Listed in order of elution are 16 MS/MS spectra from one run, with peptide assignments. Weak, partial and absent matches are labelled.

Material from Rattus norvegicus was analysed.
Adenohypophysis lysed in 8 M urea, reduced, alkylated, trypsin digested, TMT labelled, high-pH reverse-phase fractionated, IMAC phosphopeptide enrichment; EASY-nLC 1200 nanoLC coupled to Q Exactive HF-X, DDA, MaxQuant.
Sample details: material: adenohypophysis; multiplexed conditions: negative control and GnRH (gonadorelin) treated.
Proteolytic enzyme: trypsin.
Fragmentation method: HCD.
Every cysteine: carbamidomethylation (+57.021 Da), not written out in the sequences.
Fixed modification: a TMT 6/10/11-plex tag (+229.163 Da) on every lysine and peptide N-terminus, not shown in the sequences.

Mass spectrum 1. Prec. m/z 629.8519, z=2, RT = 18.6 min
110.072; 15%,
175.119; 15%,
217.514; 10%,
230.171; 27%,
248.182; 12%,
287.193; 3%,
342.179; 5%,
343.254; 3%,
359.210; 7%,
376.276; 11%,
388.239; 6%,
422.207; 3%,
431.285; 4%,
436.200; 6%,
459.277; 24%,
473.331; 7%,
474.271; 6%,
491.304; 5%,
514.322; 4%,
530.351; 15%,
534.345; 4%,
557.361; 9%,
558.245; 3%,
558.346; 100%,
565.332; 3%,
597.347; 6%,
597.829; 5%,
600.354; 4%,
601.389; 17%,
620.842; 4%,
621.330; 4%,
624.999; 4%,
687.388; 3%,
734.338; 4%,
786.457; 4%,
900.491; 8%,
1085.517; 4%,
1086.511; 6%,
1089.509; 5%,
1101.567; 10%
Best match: ELQSVNPSR, good, 90%
Peak identities:
175.119	y1 +R
359.210	b1 +E
600.354	b3 +LQ
687.388	b4 +S
786.457	b5 +V
900.491	b6 +N
342.179	y3-17
620.842	prec-18^2
621.330	prec-17^2
230.171	cleaved tag

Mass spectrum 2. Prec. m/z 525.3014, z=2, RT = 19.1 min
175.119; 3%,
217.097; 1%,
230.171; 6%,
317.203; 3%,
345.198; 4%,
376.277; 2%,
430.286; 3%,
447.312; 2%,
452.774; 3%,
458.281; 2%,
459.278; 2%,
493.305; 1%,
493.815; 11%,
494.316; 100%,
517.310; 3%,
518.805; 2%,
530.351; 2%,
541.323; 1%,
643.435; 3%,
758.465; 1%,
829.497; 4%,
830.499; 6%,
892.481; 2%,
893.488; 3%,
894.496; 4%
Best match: YSPGQLR, tentative, 60%
Peak identities:
175.119	y1 +R
230.171	cleaved tag

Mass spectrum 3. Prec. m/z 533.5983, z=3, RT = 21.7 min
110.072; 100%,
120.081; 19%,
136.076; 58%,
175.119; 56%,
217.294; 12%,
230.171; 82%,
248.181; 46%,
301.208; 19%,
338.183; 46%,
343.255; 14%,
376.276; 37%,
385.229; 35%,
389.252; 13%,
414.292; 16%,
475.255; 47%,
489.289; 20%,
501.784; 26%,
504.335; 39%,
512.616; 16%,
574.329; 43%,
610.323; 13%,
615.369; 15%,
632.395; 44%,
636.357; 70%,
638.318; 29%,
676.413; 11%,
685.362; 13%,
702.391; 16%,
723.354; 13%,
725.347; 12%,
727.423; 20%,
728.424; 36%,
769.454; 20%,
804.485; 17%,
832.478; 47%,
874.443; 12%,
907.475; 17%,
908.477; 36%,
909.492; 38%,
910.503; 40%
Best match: MNYSGDQGQTIR, firm, 99%
Peak identities:
175.119	y1 +R
389.252	y3 +TI
574.329	y5 +GQ
702.391	y6 +Q
874.443	y8 +GD
475.255	b2 +MN
638.318	b3 +Y
725.347	b4 +S
685.362	y6-17
610.323	a3
136.076	Y immonium
230.171	cleaved tag

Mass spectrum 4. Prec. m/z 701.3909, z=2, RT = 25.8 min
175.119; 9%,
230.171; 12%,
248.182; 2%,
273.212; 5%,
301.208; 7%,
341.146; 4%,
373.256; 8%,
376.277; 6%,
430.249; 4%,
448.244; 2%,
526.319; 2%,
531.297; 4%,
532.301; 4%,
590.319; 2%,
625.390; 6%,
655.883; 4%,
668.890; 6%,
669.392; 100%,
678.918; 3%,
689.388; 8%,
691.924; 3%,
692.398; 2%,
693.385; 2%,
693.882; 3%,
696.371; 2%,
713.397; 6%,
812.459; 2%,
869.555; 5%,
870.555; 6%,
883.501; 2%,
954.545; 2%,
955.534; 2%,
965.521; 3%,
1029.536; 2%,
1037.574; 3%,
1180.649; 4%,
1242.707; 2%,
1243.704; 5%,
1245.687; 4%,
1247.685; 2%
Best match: AM[Oxidation]AAVPQDVVR, firm, 99%
Peak identities:
175.119	y1 +R
373.256	y3 +VV
713.397	y6 +PQD
812.459	y7 +V
883.501	y8 +A
954.545	y9 +A
301.208	b1 +A
448.244	b2 +M[Oxidation]
590.319	b4 +AA
689.388	b5 +V
1029.536	b8 +PQD
696.371	y6-17
1037.574	y10-64
526.319	b4-64
625.390	b5-64
273.212	a1
669.392	prec-64^2
341.146	int. PQD
230.171	cleaved tag

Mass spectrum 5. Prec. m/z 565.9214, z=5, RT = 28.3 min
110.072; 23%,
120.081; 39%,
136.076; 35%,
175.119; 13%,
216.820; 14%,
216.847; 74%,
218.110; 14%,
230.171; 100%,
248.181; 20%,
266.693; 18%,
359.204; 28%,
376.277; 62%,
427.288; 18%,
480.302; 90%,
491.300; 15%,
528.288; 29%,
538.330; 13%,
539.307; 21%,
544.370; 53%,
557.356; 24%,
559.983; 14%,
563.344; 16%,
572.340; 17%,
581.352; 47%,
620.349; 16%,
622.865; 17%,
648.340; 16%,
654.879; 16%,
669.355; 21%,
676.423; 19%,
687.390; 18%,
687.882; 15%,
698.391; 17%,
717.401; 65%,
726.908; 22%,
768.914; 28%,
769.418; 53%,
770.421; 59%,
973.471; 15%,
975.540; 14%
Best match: DVASKPSTEGSFSKPEDK, firm, 99%
Peak identities:
376.277	y1 +K
491.300	y2 +D
620.349	y3 +E
717.401	y4 +P
359.204	y4^2
581.352	y6^2 +SK
654.879	y7^2 +F
698.391	y8^2 +S
726.908	y9^2 +G
480.302	b5^2
572.340	b7^2 +PS
622.865	b8^2 +T
687.390	b9^2 +E
563.344	b7-18^2
120.081	F immonium
230.171	cleaved tag

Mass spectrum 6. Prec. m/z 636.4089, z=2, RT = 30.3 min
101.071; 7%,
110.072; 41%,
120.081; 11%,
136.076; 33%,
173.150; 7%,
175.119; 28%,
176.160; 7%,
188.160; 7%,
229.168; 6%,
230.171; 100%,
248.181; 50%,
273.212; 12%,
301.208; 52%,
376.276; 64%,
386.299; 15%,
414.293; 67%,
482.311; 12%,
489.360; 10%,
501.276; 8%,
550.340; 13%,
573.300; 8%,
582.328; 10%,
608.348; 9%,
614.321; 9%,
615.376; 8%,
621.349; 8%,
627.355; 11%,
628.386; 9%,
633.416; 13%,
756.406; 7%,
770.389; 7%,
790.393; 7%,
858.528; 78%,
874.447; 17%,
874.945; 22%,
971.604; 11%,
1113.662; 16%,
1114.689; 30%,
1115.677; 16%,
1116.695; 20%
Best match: ALPQGSIK, firm, 99%
Peak identities:
376.276	y1 +K
489.360	y2 +I
633.416	y4 +GS
858.528	y6 +PQ
971.604	y7 +L
301.208	b1 +A
414.293	b2 +L
273.212	a1
386.299	a2
101.071	Q immonium
230.171	cleaved tag

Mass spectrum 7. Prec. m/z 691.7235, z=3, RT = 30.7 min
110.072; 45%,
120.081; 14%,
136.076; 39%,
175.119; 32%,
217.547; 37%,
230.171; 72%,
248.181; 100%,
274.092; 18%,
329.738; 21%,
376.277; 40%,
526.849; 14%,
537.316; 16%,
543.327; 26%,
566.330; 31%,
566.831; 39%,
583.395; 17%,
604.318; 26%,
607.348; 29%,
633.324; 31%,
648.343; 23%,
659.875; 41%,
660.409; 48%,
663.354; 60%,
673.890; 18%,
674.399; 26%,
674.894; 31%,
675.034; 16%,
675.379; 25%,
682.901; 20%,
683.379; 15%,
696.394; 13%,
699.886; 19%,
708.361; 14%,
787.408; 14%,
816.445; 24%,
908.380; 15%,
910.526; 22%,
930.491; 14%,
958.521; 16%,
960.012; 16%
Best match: KAPPSLLCETNTGAR, good, 90%
Peak identities:
175.119	y1 +R
908.380	y8
708.361	y13^2
329.738	b2^2 +KA
526.849	b6^2
583.395	b7^2 +L
230.171	cleaved tag

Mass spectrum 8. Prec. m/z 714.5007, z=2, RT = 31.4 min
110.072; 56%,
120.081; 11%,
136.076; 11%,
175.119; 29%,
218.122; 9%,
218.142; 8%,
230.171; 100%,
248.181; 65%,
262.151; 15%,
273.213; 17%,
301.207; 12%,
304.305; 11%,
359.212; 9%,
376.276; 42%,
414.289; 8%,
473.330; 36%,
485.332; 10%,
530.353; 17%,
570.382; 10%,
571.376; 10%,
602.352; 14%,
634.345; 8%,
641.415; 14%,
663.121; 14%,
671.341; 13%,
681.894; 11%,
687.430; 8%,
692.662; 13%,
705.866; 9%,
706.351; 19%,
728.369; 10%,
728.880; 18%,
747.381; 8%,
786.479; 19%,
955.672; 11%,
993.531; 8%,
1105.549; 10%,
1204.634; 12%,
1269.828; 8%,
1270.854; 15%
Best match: ALAIKPK, firm, 98%
Peak identities:
376.276	y1 +K
473.330	y2 +P
301.207	b1 +A
414.289	b2 +L
485.332	b3 +A
955.672	b5 +IK
273.213	a1
230.171	cleaved tag

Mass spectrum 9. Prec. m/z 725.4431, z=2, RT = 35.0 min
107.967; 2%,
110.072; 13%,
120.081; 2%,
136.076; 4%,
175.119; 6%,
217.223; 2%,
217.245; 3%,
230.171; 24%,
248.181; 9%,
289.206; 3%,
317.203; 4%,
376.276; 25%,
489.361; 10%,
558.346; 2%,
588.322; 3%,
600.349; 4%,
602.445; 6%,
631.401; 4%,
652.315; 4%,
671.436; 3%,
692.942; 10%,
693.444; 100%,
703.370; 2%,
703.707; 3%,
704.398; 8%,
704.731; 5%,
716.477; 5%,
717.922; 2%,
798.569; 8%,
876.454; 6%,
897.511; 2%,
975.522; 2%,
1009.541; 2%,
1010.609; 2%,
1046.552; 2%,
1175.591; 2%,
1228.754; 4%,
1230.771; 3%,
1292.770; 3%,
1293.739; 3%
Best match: SM[Oxidation]STPVILK, firm, 99%
Peak identities:
376.276	y1 +K
489.361	y2 +L
602.445	y3 +I
798.569	y5 +PV
317.203	b1 +S
652.315	b4 +M[Oxidation]ST
588.322	b4-64
1010.609	b8-64
289.206	a1
693.444	prec-64^2
230.171	cleaved tag

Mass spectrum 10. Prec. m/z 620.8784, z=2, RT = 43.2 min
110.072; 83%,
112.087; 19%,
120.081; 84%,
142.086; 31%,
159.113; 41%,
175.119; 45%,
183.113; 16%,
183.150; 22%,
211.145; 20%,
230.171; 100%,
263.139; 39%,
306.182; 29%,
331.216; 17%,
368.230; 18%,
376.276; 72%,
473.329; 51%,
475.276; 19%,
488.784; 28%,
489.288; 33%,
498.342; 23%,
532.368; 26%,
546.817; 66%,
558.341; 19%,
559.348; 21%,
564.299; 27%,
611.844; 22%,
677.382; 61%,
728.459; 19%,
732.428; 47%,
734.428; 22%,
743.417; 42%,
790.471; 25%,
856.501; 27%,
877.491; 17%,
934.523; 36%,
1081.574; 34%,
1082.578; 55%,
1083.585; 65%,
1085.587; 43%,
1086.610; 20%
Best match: AELAELPLR, good, 90%
Peak identities:
175.119	y1 +R
498.342	y4 +LPL
743.417	b5
856.501	b6 +L
368.230	y3-17
112.087	R-17 immonium
230.171	cleaved tag

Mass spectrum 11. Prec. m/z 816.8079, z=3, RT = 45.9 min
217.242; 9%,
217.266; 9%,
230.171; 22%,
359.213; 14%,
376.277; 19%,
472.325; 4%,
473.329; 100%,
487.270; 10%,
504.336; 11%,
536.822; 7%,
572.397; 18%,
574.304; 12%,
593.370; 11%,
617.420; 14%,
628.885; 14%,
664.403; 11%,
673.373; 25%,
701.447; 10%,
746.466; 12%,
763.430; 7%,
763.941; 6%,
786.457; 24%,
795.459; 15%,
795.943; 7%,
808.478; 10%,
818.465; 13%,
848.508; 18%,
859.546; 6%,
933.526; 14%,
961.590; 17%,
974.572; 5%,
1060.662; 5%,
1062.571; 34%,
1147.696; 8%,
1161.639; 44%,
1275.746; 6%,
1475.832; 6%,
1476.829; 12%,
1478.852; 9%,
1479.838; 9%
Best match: KELENLAAM[Oxidation]DLELQK, firm, 99%
Peak identities:
376.277	y1 +K
504.336	y2 +Q
617.420	y3 +L
746.466	y4 +E
859.546	y5 +L
974.572	y6 +D
536.822	b5^2
593.370	b6^2 +L
628.885	b7^2 +A
664.403	b8^2 +A
230.171	cleaved tag

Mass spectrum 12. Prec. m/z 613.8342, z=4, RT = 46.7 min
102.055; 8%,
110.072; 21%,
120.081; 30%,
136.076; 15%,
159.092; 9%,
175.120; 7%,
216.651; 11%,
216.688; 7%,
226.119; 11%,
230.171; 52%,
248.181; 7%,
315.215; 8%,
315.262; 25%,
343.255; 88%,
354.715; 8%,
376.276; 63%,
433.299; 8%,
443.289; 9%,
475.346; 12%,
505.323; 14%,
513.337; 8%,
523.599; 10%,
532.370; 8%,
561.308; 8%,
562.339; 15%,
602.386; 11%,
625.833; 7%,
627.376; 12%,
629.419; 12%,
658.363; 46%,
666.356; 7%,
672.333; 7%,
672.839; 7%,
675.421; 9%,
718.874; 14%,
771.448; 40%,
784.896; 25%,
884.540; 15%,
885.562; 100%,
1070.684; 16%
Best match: VEAELLPQCWEQINHK, good, 90%
Peak identities:
376.276	y1 +K
513.337	y2 +H
627.376	y3 +N
672.333	y8^2
784.896	y10^2 +PQ
523.599	y10^3
658.363	b4
771.448	b5 +L
884.540	b6 +L
102.055	E immonium
110.072	H immonium
159.092	W immonium
230.171	cleaved tag
672.839	y8^2 iso1

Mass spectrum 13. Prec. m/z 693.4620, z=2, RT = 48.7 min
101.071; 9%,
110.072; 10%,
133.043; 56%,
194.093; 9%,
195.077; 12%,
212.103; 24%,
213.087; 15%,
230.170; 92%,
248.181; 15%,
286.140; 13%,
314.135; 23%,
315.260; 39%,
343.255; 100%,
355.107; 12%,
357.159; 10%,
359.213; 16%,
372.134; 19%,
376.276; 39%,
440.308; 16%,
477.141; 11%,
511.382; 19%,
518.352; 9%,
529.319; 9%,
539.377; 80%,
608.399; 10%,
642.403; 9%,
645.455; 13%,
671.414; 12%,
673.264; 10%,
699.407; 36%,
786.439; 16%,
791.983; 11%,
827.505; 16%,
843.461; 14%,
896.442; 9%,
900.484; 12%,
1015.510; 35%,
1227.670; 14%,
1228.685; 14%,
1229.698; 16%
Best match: AVELLLAAK, fair, 70%
Peak identities:
376.276	y1 +K
518.352	y3 +AA
529.319	b3 +AVE
642.403	b4 +L
230.170	cleaved tag

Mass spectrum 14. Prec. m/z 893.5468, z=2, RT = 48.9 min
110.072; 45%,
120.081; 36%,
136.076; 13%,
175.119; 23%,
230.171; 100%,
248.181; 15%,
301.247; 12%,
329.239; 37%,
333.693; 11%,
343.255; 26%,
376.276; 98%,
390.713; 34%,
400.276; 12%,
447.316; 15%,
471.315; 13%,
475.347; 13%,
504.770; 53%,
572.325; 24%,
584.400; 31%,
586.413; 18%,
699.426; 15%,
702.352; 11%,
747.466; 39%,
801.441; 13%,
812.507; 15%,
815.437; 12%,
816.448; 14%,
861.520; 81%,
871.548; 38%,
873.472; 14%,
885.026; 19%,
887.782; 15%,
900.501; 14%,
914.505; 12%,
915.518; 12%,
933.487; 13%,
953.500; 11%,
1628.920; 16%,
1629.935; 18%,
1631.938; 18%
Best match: NLDASAVIQGLVK, good, 85%
Peak identities:
376.276	y1 +K
475.347	y2 +V
572.325	b3 +NLD
900.501	b7
885.026	prec-17^2
230.171	cleaved tag

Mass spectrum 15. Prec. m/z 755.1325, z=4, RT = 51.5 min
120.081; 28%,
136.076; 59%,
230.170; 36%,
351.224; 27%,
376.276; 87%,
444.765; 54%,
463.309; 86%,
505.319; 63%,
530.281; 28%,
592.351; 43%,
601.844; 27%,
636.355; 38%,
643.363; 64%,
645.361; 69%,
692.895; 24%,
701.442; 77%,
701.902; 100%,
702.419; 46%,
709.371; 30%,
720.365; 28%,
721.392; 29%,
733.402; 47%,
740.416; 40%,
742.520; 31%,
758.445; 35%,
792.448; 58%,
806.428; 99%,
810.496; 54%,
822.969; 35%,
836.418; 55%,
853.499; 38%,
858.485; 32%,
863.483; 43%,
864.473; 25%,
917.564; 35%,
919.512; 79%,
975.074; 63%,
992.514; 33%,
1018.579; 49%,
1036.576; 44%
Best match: INSFTPFPGFYPCSEVEDPVEK, tentative, 60%
Peak identities:
376.276	y1 +K
505.319	y2 +E
701.442	y4 +PV
351.224	y4^2
792.448	b5
1036.576	b7 +PF
120.081	F immonium
136.076	Y immonium
230.170	cleaved tag

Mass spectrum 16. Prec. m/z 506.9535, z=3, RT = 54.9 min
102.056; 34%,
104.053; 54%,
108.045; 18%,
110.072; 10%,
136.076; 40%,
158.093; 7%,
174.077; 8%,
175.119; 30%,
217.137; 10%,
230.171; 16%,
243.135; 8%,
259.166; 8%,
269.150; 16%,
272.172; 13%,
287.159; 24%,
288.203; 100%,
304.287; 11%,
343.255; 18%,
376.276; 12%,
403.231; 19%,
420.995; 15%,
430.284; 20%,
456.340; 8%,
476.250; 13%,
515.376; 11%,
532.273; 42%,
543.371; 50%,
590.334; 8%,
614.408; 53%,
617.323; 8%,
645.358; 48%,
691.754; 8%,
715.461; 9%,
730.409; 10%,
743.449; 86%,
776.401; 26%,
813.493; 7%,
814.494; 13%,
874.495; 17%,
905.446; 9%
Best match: ISLAEMLEDLR, firm, 99%
Peak identities:
175.119	y1 +R
288.203	y2 +L
403.231	y3 +D
532.273	y4 +E
645.358	y5 +L
776.401	y6 +M
905.446	y7 +E
343.255	b1 +I
430.284	b2 +S
543.371	b3 +L
614.408	b4 +A
743.449	b5 +E
874.495	b6 +M
158.093	y1-17
515.376	a3
715.461	a5
243.135	int. LE
102.056	E immonium
104.053	M immonium
230.171	cleaved tag